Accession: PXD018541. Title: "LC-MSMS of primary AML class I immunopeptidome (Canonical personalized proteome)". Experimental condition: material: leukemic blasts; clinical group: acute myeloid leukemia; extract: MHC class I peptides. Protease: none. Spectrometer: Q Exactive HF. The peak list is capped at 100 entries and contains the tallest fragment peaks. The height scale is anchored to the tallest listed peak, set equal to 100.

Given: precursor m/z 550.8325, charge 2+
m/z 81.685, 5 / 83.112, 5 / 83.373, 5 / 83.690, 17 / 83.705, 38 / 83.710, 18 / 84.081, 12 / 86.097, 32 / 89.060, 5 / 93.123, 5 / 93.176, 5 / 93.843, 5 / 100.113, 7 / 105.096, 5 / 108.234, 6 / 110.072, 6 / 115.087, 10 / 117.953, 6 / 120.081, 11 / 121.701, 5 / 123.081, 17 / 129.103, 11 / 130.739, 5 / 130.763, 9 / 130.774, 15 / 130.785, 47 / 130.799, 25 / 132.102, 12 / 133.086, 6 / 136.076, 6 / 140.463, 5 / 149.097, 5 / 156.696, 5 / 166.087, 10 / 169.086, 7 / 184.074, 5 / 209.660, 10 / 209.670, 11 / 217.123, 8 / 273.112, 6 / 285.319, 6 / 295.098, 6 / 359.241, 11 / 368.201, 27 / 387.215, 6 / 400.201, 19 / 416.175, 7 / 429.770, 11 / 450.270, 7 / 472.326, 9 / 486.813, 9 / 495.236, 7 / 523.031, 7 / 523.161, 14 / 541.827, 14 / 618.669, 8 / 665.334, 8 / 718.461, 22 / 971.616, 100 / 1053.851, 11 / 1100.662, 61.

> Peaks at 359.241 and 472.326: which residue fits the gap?
The gap comes to 113.085. The residue that fits is leucine or isoleucine (L/I), residue mass 113.084.

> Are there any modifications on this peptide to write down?
No.

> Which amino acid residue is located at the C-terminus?
Leucine or isoleucine [L/I].

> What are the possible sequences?
EPRFVLRAL, 0.99

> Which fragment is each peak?
971.616 is y8+; 1100.662 is p+; 86.097 is imm. L/I; 718.461 is y6+; 541.827 is p-H2O++; 132.102 is y1+; 120.081 is imm. F; 359.241 is y3+; 472.326 is y4+

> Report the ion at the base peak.
m/z 971.616 is due to y8+, that is, the last 8 residues (PRFVLRAL), charge 1+.